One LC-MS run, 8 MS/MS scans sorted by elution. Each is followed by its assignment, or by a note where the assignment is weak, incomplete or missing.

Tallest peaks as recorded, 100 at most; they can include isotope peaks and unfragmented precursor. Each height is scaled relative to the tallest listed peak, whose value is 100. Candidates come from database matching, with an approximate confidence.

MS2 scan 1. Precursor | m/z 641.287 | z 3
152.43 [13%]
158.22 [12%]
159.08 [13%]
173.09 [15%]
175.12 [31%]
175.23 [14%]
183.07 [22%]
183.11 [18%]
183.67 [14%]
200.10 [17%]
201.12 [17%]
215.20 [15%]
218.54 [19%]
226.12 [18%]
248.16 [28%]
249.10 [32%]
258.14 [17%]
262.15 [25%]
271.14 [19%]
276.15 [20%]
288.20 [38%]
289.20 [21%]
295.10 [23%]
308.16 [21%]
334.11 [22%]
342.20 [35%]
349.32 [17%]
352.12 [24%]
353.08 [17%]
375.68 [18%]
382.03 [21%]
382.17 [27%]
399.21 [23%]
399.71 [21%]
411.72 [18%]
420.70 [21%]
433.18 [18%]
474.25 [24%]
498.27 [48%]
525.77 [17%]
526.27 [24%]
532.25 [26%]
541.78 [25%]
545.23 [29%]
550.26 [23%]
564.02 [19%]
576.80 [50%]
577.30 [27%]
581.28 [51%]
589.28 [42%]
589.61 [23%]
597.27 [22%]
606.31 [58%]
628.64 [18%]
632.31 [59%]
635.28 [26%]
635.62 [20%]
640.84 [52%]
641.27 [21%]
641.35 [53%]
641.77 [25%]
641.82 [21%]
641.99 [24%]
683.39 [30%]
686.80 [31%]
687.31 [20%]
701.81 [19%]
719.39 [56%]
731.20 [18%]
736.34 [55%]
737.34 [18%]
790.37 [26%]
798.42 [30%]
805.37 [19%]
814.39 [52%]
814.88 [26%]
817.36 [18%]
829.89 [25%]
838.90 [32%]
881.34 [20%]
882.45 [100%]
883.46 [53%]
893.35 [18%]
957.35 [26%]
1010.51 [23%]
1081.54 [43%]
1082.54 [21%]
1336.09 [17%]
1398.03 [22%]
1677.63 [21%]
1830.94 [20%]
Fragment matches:
y1: 175.12
int. VSA: 258.14
y2: 262.15
b2: 295.10
b3-18: 334.11
y6^2: 342.20
b3: 352.12
y3: 399.21
y7^2: 399.71
b4-18: 433.18
y4: 498.27
b5-18: 532.25
b5: 550.26
prec-18^3: 635.28
prec-18^3+i: 635.62
y6: 683.39
y13^2: 686.80
y14^2: 736.34
y7: 798.42
y16-18^2: 805.37
y16^2: 814.39
y16^2+i: 814.88
Candidate: (+42.01)-DHGVVSADDDADGKVHSR (65%)

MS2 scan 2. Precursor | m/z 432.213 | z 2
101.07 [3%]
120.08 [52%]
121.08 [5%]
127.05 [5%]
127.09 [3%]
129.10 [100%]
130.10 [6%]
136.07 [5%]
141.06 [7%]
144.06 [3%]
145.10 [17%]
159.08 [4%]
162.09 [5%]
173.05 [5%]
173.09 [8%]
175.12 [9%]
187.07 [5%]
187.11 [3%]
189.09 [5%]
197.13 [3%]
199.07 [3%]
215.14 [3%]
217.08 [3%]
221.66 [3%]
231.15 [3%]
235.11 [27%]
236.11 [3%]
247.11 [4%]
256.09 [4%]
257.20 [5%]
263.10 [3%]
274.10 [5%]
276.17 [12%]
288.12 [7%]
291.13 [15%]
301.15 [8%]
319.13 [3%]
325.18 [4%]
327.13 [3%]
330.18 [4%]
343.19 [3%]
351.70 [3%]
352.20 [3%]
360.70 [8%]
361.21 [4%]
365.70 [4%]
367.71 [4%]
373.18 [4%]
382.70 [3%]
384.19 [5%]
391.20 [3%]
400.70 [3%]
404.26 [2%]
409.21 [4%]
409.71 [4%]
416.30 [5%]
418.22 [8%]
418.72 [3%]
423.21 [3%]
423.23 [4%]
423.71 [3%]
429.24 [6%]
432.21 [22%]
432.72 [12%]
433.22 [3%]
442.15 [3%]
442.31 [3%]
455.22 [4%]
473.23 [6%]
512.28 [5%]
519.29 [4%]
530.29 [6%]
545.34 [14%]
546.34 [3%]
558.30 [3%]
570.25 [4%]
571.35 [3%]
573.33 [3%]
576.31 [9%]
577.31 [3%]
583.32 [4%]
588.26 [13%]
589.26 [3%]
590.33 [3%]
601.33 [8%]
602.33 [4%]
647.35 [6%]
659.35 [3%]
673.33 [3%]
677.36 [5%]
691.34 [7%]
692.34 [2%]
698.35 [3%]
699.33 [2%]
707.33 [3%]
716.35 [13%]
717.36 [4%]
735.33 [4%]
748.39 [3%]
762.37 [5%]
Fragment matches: no assignments
Candidate: none found

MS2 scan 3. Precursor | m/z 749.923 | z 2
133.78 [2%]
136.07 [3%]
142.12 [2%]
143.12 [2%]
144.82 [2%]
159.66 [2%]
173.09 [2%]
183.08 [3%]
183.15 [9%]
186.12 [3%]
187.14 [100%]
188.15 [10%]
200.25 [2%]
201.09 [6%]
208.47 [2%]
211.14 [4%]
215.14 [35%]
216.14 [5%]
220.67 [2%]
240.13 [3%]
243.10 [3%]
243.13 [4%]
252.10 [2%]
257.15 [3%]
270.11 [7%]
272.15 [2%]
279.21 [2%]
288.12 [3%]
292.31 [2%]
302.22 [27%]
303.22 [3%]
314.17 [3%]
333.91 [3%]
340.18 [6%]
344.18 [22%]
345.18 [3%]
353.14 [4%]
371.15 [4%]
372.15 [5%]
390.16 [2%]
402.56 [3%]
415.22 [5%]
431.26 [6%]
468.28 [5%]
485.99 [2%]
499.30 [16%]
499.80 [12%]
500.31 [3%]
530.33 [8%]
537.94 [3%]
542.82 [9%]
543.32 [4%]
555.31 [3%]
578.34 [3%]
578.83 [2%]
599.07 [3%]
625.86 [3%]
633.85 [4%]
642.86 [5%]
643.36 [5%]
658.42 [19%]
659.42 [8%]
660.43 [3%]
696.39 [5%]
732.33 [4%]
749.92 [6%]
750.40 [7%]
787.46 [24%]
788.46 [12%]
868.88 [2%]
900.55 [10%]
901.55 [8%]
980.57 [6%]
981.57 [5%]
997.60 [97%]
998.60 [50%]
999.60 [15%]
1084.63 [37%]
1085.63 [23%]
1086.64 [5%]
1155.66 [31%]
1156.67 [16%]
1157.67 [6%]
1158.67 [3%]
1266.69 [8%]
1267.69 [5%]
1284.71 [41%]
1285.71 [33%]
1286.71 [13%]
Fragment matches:
int. EA-28: 173.09
int. EA-18: 183.08
int. PI-28: 183.15
y1-17: 186.12
a2: 187.14
a2+i: 188.15
int. EA: 201.09
int. PI: 211.14
b2: 215.14
b2+i: 216.14
int. IE: 243.13
int. EAS-18: 270.11
int. EAS: 288.12
y2: 302.22
y2+i: 303.22
int. IEA: 314.17
int. PIE: 340.18
b3: 344.18
b3+i: 345.18
b4: 415.22
y3: 431.26
int. PIEK: 468.28
y8^2: 499.30
y8^2+i: 499.80
y8^2+2i: 500.31
y4: 530.33
y9^2: 542.82
y9^2+i: 543.32
y10^2: 578.34
y10^2+i: 578.83
y11-18^2: 633.85
y11^2: 642.86
y11^2+i: 643.36
y5: 658.42
y5+i: 659.42
y5+2i: 660.43
int. PIEKVE: 696.39
prec^2: 749.92
y6: 787.46
y6+i: 788.46
y7: 900.55
y7+i: 901.55
y8-17: 980.57
y8-17+i: 981.57
y8: 997.60
y8+i: 998.60
y8+2i: 999.60
y9: 1084.63
y9+i: 1085.63
y9+2i: 1086.64
y10: 1155.66
y10+i: 1156.67
y10+2i: 1157.67
y10+3i: 1158.67
y11-18: 1266.69
y11-18+i: 1267.69
y11: 1284.71
y11+i: 1285.71
y11+2i: 1286.71
Candidate: TIEASPIEKVEVR(+28.03) (90%)
PTMs: dimethylation on R13
Formula: C66H115N17O22

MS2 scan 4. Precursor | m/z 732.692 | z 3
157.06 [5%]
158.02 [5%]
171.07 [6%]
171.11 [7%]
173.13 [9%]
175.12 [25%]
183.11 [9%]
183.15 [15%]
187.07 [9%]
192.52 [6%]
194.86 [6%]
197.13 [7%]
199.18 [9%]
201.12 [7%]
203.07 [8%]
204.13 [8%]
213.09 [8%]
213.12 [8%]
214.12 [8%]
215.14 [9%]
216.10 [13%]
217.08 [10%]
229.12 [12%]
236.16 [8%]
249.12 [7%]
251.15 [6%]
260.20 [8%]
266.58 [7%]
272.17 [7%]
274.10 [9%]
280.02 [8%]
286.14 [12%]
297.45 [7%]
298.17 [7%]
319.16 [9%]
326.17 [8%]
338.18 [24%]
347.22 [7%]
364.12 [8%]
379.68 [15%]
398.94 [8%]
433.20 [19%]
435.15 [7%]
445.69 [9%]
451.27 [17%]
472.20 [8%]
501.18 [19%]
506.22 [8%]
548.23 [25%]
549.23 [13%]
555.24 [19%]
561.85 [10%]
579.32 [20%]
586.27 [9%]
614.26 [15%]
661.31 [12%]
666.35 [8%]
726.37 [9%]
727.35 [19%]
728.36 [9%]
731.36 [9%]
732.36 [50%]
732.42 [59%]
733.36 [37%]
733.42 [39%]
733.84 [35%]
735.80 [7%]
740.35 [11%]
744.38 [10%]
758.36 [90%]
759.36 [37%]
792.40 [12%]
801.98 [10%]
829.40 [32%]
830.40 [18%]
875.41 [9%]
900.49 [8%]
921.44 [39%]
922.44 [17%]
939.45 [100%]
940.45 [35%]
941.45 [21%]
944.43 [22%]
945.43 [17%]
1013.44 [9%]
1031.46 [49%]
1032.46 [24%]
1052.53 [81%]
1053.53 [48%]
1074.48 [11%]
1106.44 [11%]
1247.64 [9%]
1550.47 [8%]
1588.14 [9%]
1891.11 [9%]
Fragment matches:
a2: 173.13
b2-18: 183.11
int. DA: 187.07
b2: 201.12
int. SD: 203.07
y2: 204.13
int. QS: 216.10
int. SE: 217.08
int. LD: 229.12
int. IH: 251.15
int. GSE: 274.10
y3: 319.16
int. PLD: 326.17
b3: 338.18
y7^2: 379.68
y4: 433.20
b4: 451.27
y5: 548.23
y5+i: 549.23
int. PLDNN(+0.98): 555.24
b5: 579.32
y6: 661.31
b6: 666.35
y7-18: 740.35
y7: 758.36
y7+i: 759.36
b8-18: 792.40
y8: 829.40
y8+i: 830.40
b9-18: 921.44
b9-18+i: 922.44
b9: 939.45
b9+i: 940.45
b9+2i: 941.45
y9: 944.43
y9+i: 945.43
y10-18: 1013.44
y10: 1031.46
y10+i: 1032.46
b10: 1052.53
b10+i: 1053.53
Candidate: SIHIQSGSEIISDAPLDNN(+0.98)GK (98%)
PTMs: deamidation on N19
Formula: C92H150N26O36

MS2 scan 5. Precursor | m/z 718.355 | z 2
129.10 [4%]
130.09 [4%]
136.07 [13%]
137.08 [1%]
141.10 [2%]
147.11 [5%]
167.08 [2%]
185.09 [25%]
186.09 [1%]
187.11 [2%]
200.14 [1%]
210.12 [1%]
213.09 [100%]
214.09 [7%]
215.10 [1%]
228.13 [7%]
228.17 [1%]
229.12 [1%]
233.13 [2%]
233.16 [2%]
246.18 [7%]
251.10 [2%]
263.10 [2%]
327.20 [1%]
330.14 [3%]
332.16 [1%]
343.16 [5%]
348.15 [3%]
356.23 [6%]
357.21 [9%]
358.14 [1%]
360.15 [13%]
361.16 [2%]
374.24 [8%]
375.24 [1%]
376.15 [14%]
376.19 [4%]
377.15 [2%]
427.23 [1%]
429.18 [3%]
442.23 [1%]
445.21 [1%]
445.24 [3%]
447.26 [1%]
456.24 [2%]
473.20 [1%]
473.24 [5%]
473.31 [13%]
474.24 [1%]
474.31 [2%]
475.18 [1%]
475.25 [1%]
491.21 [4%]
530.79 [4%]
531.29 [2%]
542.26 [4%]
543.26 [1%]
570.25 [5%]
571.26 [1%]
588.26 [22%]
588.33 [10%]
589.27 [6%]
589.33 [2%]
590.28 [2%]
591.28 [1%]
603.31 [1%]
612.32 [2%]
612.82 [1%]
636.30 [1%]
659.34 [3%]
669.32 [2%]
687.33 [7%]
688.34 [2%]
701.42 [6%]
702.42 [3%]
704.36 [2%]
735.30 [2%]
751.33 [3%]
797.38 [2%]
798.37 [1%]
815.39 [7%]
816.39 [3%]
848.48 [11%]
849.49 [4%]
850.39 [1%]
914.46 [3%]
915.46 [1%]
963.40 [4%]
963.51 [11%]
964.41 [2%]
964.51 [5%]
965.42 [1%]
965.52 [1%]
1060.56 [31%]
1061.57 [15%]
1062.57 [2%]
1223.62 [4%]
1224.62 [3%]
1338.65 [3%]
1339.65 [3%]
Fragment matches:
y1-18: 129.10
y1-17: 130.09
Imm-Y: 136.07
Imm-Y+i: 137.08
y1: 147.11
a2: 185.09
a2+i: 186.09
int. DV-28: 187.11
int. VQ-28: 200.14
b2: 213.09
b2+i: 214.09
int. DV: 215.10
int. VQ: 228.13
y2-18: 228.17
int. LD: 229.12
y2: 246.18
int. DF: 263.10
int. VQV: 327.20
int. DVQ: 343.16
a3: 348.15
y3-18: 356.23
y3-17: 357.21
b3-18: 358.14
int. PDF: 360.15
int. PDF+i: 361.16
y3: 374.24
y3+i: 375.24
b3: 376.15
int. DFL: 376.19
b3+i: 377.15
int. DVQV: 442.23
a4: 445.21
int. LDVQ: 456.24
b4: 473.20
int. PDFL: 473.24
y4: 473.31
int. PDFL+i: 474.24
y4+i: 474.31
int. FLDV: 475.25
int. DFLD: 491.21
y9^2: 530.79
y9^2+i: 531.29
int. PDFLD: 588.26
y5: 588.33
int. PDFLD+i: 589.27
y5+i: 589.33
y10-18^2: 603.31
y10^2: 612.32
y10^2+i: 612.82
int. PDFLDV: 687.33
int. PDFLDV+i: 688.34
y6: 701.42
y6+i: 702.42
b6: 735.30
y7: 848.48
y7+i: 849.49
b8: 963.40
y8: 963.51
b8+i: 964.41
y8+i: 964.51
b8+2i: 965.42
y8+2i: 965.52
y9: 1060.56
y9+i: 1061.57
y9+2i: 1062.57
y10: 1223.62
y10+i: 1224.62
y11: 1338.65
y11+i: 1339.65
Candidate: PDYPDFLDVQVK (99%)
PTMs: none
Formula: C67H98N14O21
Cleavage: one end was not made by the enzyme

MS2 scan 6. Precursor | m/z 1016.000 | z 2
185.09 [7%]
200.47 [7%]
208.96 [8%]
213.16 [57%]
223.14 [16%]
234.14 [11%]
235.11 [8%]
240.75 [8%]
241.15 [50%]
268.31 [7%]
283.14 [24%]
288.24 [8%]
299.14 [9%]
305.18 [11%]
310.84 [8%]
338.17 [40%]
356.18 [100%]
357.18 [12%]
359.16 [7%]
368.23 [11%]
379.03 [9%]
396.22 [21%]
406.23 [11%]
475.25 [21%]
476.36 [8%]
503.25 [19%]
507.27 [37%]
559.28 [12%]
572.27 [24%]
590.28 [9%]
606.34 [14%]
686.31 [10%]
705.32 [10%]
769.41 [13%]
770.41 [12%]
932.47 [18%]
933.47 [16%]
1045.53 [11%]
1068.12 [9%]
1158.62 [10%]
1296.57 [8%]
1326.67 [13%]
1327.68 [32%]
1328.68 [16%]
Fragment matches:
a2: 213.16
b2-18: 223.14
y2: 234.14
int. FS: 235.11
b2: 241.15
int. NPA: 283.14
y3: 305.18
b3-18: 338.17
b3: 356.18
b3+i: 357.18
int. PANI: 396.22
y4: 406.23
a4: 475.25
b4: 503.25
y5: 507.27
int. PANIY: 559.28
b5-18: 572.27
b5: 590.28
y6: 606.34
b6-18: 686.31
y7: 769.41
y7+i: 770.41
y8: 932.47
y8+i: 933.47
y12: 1327.68
y12+i: 1328.68
Candidate: (+26.02)-ITDFSNPANIYYVTTASK (90%)
PTMs: an acetaldehyde adduct on the N-terminus

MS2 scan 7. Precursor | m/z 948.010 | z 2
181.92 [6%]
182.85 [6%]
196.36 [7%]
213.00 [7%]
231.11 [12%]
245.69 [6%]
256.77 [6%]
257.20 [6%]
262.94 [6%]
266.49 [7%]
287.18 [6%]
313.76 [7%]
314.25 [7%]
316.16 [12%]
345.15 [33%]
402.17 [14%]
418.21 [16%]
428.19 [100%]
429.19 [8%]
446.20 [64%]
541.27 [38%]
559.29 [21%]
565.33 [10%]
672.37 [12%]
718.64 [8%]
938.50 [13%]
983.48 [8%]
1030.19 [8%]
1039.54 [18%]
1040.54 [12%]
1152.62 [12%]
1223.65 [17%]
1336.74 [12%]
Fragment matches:
b2: 231.11
b3: 345.15
a4: 418.21
b4-18: 428.19
b4-18+i: 429.19
b4: 446.20
b5-18: 541.27
b5: 559.29
y5: 565.33
b6: 672.37
y9: 938.50
y10: 1039.54
y10+i: 1040.54
y11: 1152.62
y12: 1223.65
y13: 1336.74
Candidate: (+26.02)-FGNTLIAITGNTTSFLAK (90%)
PTMs: an acetaldehyde adduct on the N-terminus

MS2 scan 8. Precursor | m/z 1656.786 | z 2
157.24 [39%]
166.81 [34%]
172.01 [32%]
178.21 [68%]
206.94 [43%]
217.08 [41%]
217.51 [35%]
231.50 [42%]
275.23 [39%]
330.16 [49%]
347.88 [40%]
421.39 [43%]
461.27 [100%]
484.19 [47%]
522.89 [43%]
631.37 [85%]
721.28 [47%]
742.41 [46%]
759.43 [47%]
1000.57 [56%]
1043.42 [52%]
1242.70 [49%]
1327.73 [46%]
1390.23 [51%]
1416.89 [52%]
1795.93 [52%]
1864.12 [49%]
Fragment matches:
b2: 217.08
b3: 330.16
y4: 461.27
y6: 631.37
y7-17: 742.41
y7: 759.43
y9: 1000.57
Candidate: SELQADFLQFEEN(+0.98)GSNLEM(+15.99)ILQQGINLSK (40%); alternatively SELQADFLQFEENGSN(+0.98)LEM(+15.99)ILQQGINLSK (10%); alternatively SELQ(+0.98)ADFLQFEENGSNLEM(+15.99)ILQQGINLSK (5%)

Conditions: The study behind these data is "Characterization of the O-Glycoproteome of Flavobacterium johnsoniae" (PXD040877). Organism(s): Flavobacterium johnsoniae UW101. Conditions of this sample: strain: UW101; material: soluble fraction; extract: SDS-PAGE gel bands, trypsin digest. Digestion protease: trypsin. The peptides were measured on Orbitrap Fusion Lumos.